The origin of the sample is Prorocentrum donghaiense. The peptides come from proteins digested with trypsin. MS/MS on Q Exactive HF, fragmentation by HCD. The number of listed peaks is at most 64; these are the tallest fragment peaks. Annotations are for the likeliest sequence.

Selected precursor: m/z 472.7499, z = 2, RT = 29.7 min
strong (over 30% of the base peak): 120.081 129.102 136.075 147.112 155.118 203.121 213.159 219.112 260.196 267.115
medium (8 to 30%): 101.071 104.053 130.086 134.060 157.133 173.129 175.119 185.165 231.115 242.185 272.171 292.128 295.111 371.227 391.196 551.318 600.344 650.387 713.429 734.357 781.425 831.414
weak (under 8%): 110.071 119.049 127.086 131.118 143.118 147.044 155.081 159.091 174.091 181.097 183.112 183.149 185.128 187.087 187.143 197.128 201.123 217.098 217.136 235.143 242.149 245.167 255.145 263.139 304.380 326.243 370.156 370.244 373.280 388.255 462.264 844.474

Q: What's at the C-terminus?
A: Lysine (K).

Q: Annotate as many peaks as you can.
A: 147.11 y1 +K, 260.20 y2 +L, 388.26 y3 +Q, 551.32 y4 +Y, 650.39 y5 +V, 781.43 y6 +M, 295.11 b2 +YM, 129.10 y1-H2O, 130.09 y1-NH3, 242.19 y2-H2O, 370.24 y3-H2O, 371.23 y3-NH3, 267.12 a2, 391.20 VYQ internal, 101.07 Imm-Q, 104.05 Imm-M, 136.08 Imm-Y

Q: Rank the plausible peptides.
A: YMVYQLK (99%)